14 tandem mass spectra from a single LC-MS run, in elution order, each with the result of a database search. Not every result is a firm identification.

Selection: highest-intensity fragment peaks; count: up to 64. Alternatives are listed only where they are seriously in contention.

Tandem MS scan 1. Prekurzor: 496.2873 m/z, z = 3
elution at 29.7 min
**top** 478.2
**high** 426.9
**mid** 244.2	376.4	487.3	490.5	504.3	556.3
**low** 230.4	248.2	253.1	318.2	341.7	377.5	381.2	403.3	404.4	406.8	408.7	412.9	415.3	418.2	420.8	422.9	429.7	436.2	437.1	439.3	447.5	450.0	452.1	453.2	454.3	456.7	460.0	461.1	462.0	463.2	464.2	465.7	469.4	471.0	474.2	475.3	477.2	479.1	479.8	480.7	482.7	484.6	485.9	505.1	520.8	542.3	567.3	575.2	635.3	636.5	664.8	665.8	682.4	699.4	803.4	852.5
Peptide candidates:
1. [TMT6plex]-SHLDK[Acetyl]MQK[TMT6plex] (almost certain)
Calculated monoisotopic mass: 1485.8379 Da; Error: +1.4 ppm; Observed mass: 1485.840 Da
Peaks accounted for:
| m/z | ion |
|---|---|
| 341.7 | b4++ |
| 376.4 | y1 |
| 377.5 | y1 13C |
| 403.3 | y4++ |
| 426.9 | b5++ |
| 436.2 | b2-H2O |
| 454.3 | b2 |
| 487.3 | y2-NH3 |
| 490.5 | p-H2O+++ |
| 504.3 | y2 |
| 505.1 | y2 13C |
| 556.3 | b7++ |
| 567.3 | b3 |
| 635.3 | y3 |
| 636.5 | y3 13C |
| 682.4 | b4 |
| 852.5 | b5 |

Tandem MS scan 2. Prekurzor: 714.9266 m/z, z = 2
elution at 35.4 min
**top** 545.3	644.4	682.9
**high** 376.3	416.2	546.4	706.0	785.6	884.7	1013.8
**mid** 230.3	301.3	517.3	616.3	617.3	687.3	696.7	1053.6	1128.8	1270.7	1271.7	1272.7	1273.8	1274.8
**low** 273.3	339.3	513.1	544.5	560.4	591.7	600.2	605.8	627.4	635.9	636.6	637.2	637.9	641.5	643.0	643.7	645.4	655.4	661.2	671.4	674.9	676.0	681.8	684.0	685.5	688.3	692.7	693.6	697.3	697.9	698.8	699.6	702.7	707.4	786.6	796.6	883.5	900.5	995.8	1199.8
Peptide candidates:
1. [TMT6plex]-ADEVAPAK[Acetyl]K[TMT6plex] (almost certain)
Calculated monoisotopic mass: 1427.8390 Da; Error: -0.2 ppm; Observed mass: 1427.839 Da
Peaks accounted for:
| m/z | ion |
|---|---|
| 273.3 | a1 |
| 301.3 | b1 |
| 376.3 | y1 |
| 416.2 | b2 |
| 517.3 | a3 |
| 545.3 | b3 |
| 546.4 | y2 |
| 616.3 | a4 |
| 627.4 | b4-NH3 |
| 644.4 | b4 |
| 645.4 | b4 13C |
| 697.3 | b5-H2O |
| 706.0 | p-H2O++ |
| 785.6 | y5 |
| 786.6 | y5 13C |
| 883.5 | b7 |
| 884.7 | y6 |
| 1013.8 | y7 |
| 1053.6 | b8 |
| 1128.8 | y8 |

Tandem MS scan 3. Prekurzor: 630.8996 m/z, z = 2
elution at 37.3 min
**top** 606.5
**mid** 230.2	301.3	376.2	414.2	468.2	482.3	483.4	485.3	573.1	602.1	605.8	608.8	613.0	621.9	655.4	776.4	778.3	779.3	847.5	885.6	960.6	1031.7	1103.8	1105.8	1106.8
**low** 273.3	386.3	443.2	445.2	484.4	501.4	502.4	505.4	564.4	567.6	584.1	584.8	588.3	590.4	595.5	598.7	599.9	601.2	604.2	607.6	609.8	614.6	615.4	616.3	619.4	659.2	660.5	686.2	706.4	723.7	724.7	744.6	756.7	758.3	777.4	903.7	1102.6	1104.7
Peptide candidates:
1. [TMT6plex]-ALAK[Acetyl]TEK[TMT6plex] (almost certain)
Calculated monoisotopic mass: 1259.7855 Da; Error: -0.7 ppm; Observed mass: 1259.785 Da
Peaks accounted for:
| m/z | ion |
|---|---|
| 273.3 | a1 |
| 301.3 | b1 |
| 376.2 | y1 |
| 386.3 | a2 |
| 414.2 | b2 |
| 485.3 | b3 |
| 505.4 | y2 |
| 588.3 | y3-H2O |
| 606.5 | y3 |
| 607.6 | y3 13C |
| 621.9 | p-H2O++ |
| 655.4 | b4 |
| 756.7 | b5 |
| 776.4 | y4 |
| 777.4 | y4 13C |
| 847.5 | y5 |
| 885.6 | b6 |
| 960.6 | y6 |

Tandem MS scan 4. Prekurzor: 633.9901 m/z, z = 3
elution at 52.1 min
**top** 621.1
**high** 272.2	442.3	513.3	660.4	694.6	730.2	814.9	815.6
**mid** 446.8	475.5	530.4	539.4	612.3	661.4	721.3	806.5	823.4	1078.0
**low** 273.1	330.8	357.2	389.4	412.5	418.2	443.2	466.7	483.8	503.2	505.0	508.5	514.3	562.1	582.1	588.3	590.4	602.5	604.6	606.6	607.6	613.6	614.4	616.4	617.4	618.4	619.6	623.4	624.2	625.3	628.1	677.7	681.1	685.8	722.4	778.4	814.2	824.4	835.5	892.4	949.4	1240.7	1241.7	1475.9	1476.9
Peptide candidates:
1. [TMT6plex]-SSGPYGGGGQYFAK[Acetyl]PR (almost certain)
Calculated monoisotopic mass: 1898.9478 Da; Error: +0.4 ppm; Observed mass: 1898.948 Da
Peaks accounted for:
| m/z | ion |
|---|---|
| 272.2 | y2 |
| 330.8 | y5++ |
| 412.5 | y6++ |
| 442.3 | y3 |
| 446.8 | b8++ |
| 466.7 | b9-H2O++ or b9-NH3++ |
| 475.5 | b9++ |
| 505.0 | y8++ |
| 513.3 | y4 |
| 514.3 | y4 13C |
| 530.4 | b10-H2O++ |
| 539.4 | b10++ |
| 562.1 | y10++ |
| 590.4 | y11++ |
| 612.3 | b11-H2O++ or b11-NH3++ |
| 621.1 | b11++ |
| 660.4 | y5 |
| 661.4 | y5 13C |
| 694.6 | b12++ |
| 721.3 | b5 or b13-H2O++ |
| 730.2 | b13++ |
| 778.4 | b6 |
| 806.5 | y6-NH3 or b14-NH3++ |
| 814.9 | b14++ |
| 823.4 | y6 |
| 824.4 | y6 13C |
| 835.5 | b7 |
| 892.4 | b8 |
| 949.4 | b9 |
| 1240.7 | b11 |
| 1241.7 | b11 13C |

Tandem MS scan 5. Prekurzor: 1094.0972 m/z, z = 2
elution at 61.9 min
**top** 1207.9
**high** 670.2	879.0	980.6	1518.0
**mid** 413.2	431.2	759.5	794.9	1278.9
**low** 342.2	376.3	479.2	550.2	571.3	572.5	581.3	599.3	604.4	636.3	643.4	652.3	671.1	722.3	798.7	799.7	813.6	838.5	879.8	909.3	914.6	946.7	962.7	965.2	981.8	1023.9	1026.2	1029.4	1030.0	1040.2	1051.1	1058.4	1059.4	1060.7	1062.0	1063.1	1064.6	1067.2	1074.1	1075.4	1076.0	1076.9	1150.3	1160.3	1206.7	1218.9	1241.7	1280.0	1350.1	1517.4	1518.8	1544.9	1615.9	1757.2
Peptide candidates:
1. [Acetyl]-SETAPAAPAAAPPAEK[Acetyl]APVK[TMT6plex] (almost certain)
Calculated monoisotopic mass: 2186.1786 Da; Error: +0.6 ppm; Observed mass: 2186.180 Da
Peaks accounted for:
| m/z | ion |
|---|---|
| 342.2 | b3-H2O |
| 376.3 | y1 |
| 413.2 | b4-H2O |
| 431.2 | b4 |
| 572.5 | y3 |
| 581.3 | b6-H2O |
| 599.3 | b6 |
| 643.4 | y4 |
| 652.3 | b7-H2O |
| 670.2 | b7 |
| 671.1 | b7 13C |
| 759.5 | y13++ |
| 794.9 | y14++ |
| 813.6 | y5 |
| 838.5 | b9 |
| 879.0 | y16++ |
| 914.6 | y17++ |
| 962.7 | b11-H2O |
| 965.2 | y18++ |
| 980.6 | b11 |
| 981.8 | b11 13C |
| 1207.9 | y9 |
| 1278.9 | y10 |
| 1280.0 | y10 13C |
| 1350.1 | y11 |
| 1518.0 | y13 |
| 1518.8 | y13 13C |
| 1544.9 | b16 |
| 1615.9 | b17 |
| 1757.2 | y16 |

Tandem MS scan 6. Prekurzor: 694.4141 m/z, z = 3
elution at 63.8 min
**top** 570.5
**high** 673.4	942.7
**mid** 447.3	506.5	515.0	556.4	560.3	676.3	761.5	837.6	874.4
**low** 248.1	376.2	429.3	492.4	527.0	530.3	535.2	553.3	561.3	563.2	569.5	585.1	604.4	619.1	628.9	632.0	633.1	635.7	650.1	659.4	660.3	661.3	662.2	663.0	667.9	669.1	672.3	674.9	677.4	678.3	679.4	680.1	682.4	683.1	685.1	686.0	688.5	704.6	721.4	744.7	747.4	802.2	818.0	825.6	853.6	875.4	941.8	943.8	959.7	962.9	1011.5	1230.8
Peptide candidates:
1. [TMT6plex]-AFGQAK[Acetyl]HQPTAIIAK[TMT6plex] (almost certain)
Calculated monoisotopic mass: 2080.2199 Da; Error: +0.3 ppm; Observed mass: 2080.220 Da
Peaks accounted for:
| m/z | ion |
|---|---|
| 376.2 | y1 |
| 447.3 | y2 |
| 506.5 | b7++ |
| 560.3 | y3 |
| 570.5 | b8++ |
| 604.4 | y9++ |
| 673.4 | y4 |
| 676.3 | a5 |
| 688.5 | p-H2O+++ |
| 761.5 | b12++ |
| 818.0 | b13++ or y13++ |
| 853.6 | b14++ |
| 874.4 | b6 |
| 875.4 | b6 13C |
| 942.7 | y7 |
| 943.8 | y7 13C |
| 1011.5 | b7 |

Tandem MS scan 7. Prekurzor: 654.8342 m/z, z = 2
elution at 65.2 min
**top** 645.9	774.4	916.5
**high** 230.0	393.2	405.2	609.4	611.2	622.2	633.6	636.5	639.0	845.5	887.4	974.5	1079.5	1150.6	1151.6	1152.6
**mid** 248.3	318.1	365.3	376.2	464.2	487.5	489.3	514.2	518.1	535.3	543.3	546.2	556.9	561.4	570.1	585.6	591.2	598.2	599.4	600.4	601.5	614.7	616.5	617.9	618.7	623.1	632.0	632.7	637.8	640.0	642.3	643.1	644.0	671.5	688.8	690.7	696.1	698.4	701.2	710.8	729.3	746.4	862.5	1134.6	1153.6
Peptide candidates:
1. [TMT6plex]-YAFYLSC[Carbamidomethyl]R (almost certain)
Calculated monoisotopic mass: 1307.6535 Da; Error: +0.2 ppm; Observed mass: 1307.654 Da
Peaks accounted for:
| m/z | ion |
|---|---|
| 318.1 | y2-NH3 |
| 365.3 | a1 |
| 393.2 | b1 |
| 464.2 | b2 |
| 535.3 | y4 |
| 611.2 | b3 |
| 645.9 | p-H2O++ |
| 698.4 | y5 |
| 774.4 | b4 |
| 845.5 | y6 |
| 887.4 | b5 |
| 916.5 | y7 |
| 974.5 | b6 |
| 1134.6 | b7 |

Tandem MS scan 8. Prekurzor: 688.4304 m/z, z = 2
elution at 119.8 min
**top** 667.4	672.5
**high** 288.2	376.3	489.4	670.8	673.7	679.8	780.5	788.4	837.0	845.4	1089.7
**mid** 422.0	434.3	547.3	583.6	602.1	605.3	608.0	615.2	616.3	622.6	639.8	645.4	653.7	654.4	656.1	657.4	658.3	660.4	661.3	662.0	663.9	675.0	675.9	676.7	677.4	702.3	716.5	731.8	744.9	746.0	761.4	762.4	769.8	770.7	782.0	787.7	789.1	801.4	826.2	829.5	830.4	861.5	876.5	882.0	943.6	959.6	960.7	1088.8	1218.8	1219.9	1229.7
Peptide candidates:
1. [TMT6plex]-GFILTVVELR (highly likely)
Calculated monoisotopic mass: 1374.8438 Da; Error: +1.8 ppm; Observed mass: 1374.846 Da
Peaks accounted for:
| m/z | ion |
|---|---|
| 288.2 | y2 |
| 434.3 | b2 |
| 547.3 | b3 |
| 615.2 | y5 |
| 660.4 | b4 |
| 679.8 | p-H2O++ |
| 716.5 | y6 |
| 761.4 | b5 |
| 829.5 | y7 |
| 959.6 | b7 |
| 1088.8 | b8 |
| 1089.7 | y9 |

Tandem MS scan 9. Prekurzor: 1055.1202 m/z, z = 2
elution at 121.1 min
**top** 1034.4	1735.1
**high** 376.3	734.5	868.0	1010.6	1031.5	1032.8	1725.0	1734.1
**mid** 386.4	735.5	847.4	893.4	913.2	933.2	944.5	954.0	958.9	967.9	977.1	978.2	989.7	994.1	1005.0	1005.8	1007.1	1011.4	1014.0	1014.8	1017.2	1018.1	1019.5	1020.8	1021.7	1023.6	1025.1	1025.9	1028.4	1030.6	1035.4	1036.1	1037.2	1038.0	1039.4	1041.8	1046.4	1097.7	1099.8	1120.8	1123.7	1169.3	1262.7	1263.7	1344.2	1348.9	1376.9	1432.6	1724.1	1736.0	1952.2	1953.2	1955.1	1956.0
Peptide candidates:
1. [TMT6plex]-RPFGVSLLYIGWDK[TMT6plex] (highly likely)
Calculated monoisotopic mass: 2108.2188 Da; Error: +3.3 ppm; Observed mass: 2108.226 Da
Peaks accounted for:
| m/z | ion |
|---|---|
| 376.3 | y1 |
| 386.4 | b1 |
| 734.5 | y4 |
| 735.5 | y4 13C |
| 847.4 | y5 |
| 1010.6 | y6 |
| 1011.4 | y6 13C |
| 1046.4 | p-H2O++ |
| 1099.8 | b8 |
| 1123.7 | y7 |
| 1262.7 | b9 |
| 1263.7 | b9 13C |
| 1724.1 | y13 |
| 1734.1 | b13 |

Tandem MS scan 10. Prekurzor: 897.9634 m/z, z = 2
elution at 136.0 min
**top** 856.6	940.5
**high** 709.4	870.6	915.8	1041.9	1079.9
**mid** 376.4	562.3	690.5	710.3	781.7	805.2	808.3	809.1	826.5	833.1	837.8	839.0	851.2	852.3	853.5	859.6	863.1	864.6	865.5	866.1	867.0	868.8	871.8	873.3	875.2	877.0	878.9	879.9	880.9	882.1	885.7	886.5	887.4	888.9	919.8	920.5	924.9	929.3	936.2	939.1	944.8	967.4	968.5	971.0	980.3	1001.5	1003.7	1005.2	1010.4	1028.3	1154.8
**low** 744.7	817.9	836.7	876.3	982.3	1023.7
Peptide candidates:
1. [TMT6plex]-QEWWWLYIADR (about even)
Observed mass: 1793.912 Da
Peaks accounted for:
| m/z | ion |
|---|---|
| 859.6 | b4 |
| 888.9 | p-H2O++ |

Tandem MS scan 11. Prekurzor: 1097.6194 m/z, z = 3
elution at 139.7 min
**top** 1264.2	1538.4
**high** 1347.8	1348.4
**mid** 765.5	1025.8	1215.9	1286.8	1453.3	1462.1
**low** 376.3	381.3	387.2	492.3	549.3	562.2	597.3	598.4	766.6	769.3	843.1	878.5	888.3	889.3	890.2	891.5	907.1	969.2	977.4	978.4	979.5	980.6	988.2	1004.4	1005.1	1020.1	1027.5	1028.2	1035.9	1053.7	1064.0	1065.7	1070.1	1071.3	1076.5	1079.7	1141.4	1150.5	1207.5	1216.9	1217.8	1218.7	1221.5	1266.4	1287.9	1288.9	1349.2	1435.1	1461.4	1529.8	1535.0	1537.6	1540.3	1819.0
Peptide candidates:
1. [TMT6plex]-K[TMT6plex]PADIPQGSLAYLEQASANIPAPLK[Acetyl]PT (highly likely)
Calculated monoisotopic mass: 3289.8328 Da; Error: +1.1 ppm; Observed mass: 3289.836 Da
Peaks accounted for:
| m/z | ion |
|---|---|
| 387.2 | y3 |
| 492.3 | b5++ |
| 597.3 | y5 |
| 598.4 | y5 13C |
| 765.5 | y7 |
| 766.6 | y7 13C |
| 878.5 | y8 |
| 907.1 | b13++ |
| 1025.8 | b25+++ |
| 1071.3 | b16++ |
| 1150.5 | y11 |
| 1221.5 | y12 |
| 1264.2 | b20++ |
| 1347.8 | b22++ |
| 1453.3 | b24++ |

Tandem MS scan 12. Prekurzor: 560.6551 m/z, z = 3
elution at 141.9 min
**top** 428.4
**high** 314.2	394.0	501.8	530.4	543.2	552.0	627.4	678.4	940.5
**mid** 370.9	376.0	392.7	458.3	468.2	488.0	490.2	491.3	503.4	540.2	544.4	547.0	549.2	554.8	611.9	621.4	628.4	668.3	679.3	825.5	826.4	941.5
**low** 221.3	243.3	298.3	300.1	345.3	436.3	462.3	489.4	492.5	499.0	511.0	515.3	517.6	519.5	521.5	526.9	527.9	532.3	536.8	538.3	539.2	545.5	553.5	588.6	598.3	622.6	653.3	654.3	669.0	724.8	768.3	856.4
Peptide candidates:
1. [TMT6plex]-LFHIDFGYILGR (almost certain)
Calculated monoisotopic mass: 1678.9398 Da; Error: +2.2 ppm; Observed mass: 1678.943 Da
Peaks accounted for:
| m/z | ion |
|---|---|
| 314.2 | b3++ |
| 345.3 | y3 |
| 370.9 | b4++ |
| 428.4 | b5++ |
| 458.3 | y4 |
| 490.2 | b2 |
| 501.8 | b6++ |
| 521.5 | b7-H2O++ |
| 530.4 | b7++ |
| 554.8 | p-H2O+++ |
| 611.9 | b8++ |
| 621.4 | y5 |
| 622.6 | y5 13C |
| 627.4 | b3 |
| 628.4 | b3 13C |
| 668.3 | b9++ |
| 678.4 | y6 |
| 679.3 | y6 13C |
| 825.5 | y7 |
| 826.4 | y7 13C |
| 940.5 | y8 |
| 941.5 | y8 13C |

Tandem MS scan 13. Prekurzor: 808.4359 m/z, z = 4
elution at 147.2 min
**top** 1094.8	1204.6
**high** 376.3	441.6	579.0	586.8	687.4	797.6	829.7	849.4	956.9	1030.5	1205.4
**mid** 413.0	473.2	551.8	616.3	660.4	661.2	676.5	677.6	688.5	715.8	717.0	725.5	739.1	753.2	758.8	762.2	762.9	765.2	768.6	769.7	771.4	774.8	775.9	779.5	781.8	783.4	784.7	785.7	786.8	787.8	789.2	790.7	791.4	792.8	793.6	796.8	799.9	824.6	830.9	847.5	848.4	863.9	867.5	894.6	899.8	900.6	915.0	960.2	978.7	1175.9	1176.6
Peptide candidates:
1. [TMT6plex]-APFAAHGYGAFLTLSILDRYYTPTISR (highly likely)
Calculated monoisotopic mass: 3229.7127 Da; Error: +0.6 ppm; Observed mass: 3229.714 Da
Peaks accounted for:
| m/z | ion |
|---|---|
| 413.0 | b6++ |
| 441.6 | b7++ |
| 579.0 | y9++ |
| 586.8 | b10++ |
| 616.3 | b4 |
| 660.4 | b11++ |
| 687.4 | b5 |
| 688.5 | b5 13C |
| 849.4 | y14++ |
| 867.5 | b15++ |
| 956.9 | y16++ |
| 1030.5 | y17++ |
| 1175.9 | y20++ |
| 1204.6 | y21++ |

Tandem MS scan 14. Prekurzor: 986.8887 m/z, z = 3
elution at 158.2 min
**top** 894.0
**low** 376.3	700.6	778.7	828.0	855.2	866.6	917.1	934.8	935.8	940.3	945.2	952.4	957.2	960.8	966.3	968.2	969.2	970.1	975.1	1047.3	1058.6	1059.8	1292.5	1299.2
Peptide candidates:
1. [TMT6plex]-GMSLNLEPDNVGVVVFGNDK[Acetyl]LIK[TMT6plex] (about even)
Observed mass: 2957.644 Da
Peaks accounted for: none

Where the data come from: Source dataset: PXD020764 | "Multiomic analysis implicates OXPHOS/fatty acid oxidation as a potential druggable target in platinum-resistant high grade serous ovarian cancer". The material is from Homo sapiens. Paired high grade serous ovarian cancer cell lines taken from three patients before and after acquiring platinum resistance were treated with carboplatin (8 and 24 hours) or vehicle, in biological triplicate, and profiled by multiomics to find pathways linked to resistance. These runs are the acetylome of the cell lines, multiplexed as six TMT-10plex groups, each with a pooled bridge channel. The digestion used trypsin. Fragmentation was carried out by CID, with Orbitrap Fusion as the instrument. Fragment m/z values are accurate only to about 0.5.